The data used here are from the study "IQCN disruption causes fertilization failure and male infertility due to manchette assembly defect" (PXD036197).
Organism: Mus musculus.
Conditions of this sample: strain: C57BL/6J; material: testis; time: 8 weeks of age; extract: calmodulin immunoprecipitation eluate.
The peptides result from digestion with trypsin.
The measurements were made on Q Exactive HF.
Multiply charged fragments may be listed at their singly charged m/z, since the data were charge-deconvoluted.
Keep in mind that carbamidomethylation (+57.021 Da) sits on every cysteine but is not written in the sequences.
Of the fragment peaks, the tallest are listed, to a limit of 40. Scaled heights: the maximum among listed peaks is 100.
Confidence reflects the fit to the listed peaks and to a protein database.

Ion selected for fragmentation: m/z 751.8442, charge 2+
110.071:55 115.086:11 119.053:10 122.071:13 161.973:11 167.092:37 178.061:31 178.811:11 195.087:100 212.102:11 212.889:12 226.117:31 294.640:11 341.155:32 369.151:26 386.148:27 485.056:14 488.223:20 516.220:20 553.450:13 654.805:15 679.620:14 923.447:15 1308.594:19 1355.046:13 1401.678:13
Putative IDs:
#1 GHPQCPEHGENLK (confidence 0.60)
Measured neutral mass: 1501.674 Da
Ions assigned: 923.45 y8, 1308.59 y11, 654.81 y11^2+, 195.09 b2, 167.09 a2, 226.12 int. PQ, 386.15 int. PQC, 110.07 Imm-H